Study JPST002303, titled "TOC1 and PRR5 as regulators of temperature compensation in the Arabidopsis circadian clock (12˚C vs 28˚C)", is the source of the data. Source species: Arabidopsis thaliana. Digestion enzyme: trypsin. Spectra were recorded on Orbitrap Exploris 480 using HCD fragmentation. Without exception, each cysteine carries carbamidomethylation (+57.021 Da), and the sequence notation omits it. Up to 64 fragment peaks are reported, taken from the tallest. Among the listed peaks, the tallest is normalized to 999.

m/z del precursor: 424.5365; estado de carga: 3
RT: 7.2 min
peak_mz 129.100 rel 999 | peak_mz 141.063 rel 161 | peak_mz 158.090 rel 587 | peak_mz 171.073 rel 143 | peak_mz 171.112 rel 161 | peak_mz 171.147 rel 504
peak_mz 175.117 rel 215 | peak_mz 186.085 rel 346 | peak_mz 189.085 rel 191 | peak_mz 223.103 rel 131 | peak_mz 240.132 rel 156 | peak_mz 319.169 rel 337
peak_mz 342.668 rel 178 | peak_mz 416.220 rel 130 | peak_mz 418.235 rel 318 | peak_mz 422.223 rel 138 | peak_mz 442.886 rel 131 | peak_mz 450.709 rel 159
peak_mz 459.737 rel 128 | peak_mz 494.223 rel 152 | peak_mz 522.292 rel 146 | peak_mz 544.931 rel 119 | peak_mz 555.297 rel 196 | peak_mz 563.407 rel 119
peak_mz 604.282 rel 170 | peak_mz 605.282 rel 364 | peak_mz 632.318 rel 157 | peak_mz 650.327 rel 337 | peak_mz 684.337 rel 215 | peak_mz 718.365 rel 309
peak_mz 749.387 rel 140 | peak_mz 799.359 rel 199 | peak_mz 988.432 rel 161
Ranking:
1) NAVSTDEHVGSR 0.99
Modified residues: none | Theoretical neutral mass: 1270.5902 Da | Share of listed intensity explained: 37% | Backbone bonds with an ion: 9 of 11 | Stretches of unproven order: N1-A2, G10-S11
Peak annotations:
peak_mz 129.100 rel 999 annotation unassigned | peak_mz 141.063 rel 161 annotation unassigned | peak_mz 158.090 rel 587 annotation a2 | peak_mz 171.073 rel 143 annotation unassigned | peak_mz 171.112 rel 161 annotation unassigned | peak_mz 171.147 rel 504 annotation unassigned
peak_mz 175.117 rel 215 annotation y1 | peak_mz 186.085 rel 346 annotation b2 | peak_mz 189.085 rel 191 annotation unassigned | peak_mz 223.103 rel 131 annotation unassigned | peak_mz 240.132 rel 156 annotation unassigned | peak_mz 319.169 rel 337 annotation y3
peak_mz 342.668 rel 178 annotation y6 2+ | peak_mz 416.220 rel 130 annotation unassigned | peak_mz 418.235 rel 318 annotation y4 | peak_mz 422.223 rel 138 annotation unassigned | peak_mz 442.886 rel 131 annotation unassigned | peak_mz 450.709 rel 159 annotation y8 2+
peak_mz 459.737 rel 128 annotation unassigned | peak_mz 494.223 rel 152 annotation y9 2+ | peak_mz 522.292 rel 146 annotation unassigned | peak_mz 544.931 rel 119 annotation unassigned | peak_mz 555.297 rel 196 annotation y5 | peak_mz 563.407 rel 119 annotation unassigned
peak_mz 604.282 rel 170 annotation unassigned | peak_mz 605.282 rel 364 annotation unassigned | peak_mz 632.318 rel 157 annotation unassigned | peak_mz 650.327 rel 337 annotation unassigned | peak_mz 684.337 rel 215 annotation y6 | peak_mz 718.365 rel 309 annotation unassigned
peak_mz 749.387 rel 140 annotation unassigned | peak_mz 799.359 rel 199 annotation y7 | peak_mz 988.432 rel 161 annotation unassigned